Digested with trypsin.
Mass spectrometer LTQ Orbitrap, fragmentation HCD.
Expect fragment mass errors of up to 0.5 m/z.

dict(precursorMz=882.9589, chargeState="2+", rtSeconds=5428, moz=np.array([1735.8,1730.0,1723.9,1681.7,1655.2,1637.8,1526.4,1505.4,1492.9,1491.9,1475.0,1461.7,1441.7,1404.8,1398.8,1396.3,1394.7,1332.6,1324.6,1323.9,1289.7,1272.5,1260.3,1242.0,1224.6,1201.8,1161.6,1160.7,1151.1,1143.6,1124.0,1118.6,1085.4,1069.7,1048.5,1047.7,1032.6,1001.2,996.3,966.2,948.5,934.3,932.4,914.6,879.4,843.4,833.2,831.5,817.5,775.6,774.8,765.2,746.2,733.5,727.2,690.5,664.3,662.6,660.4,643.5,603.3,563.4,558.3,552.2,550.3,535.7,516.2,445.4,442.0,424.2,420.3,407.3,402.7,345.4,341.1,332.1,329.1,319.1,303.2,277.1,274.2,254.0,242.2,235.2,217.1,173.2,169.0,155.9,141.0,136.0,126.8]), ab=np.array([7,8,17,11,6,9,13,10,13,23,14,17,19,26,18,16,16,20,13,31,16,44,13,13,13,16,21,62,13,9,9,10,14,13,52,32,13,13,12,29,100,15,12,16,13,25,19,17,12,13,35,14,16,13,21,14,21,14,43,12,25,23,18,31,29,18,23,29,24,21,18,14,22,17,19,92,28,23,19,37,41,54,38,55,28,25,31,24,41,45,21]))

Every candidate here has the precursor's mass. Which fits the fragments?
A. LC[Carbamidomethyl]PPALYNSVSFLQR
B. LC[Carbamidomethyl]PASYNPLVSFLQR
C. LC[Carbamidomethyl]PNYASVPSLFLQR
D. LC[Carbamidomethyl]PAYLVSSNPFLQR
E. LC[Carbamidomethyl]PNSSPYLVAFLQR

Option D, LC[Carbamidomethyl]PAYLVSSNPFLQR. The counts of b and y ions that match are 6 for A, 9 for B, 6 for C, 15 for D and 9 for E.

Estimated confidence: 99%
Fragment annotation: imm. Y 136.0 | b2 274.2 | y2 303.2 | b4-18 424.2 | y4 563.4 | y5 660.4 | y11^2 662.6 | a6 690.5 | y6 774.8 | y6 13C 775.6 | b7 817.5 | y7-18 843.4 | y8 948.5 | y9 1047.7 | y10-17 1143.6 | y10 1160.7 | y10 13C 1161.6 | y11 1323.9 | y12 1394.7 | y13 1491.9 | y13 13C 1492.9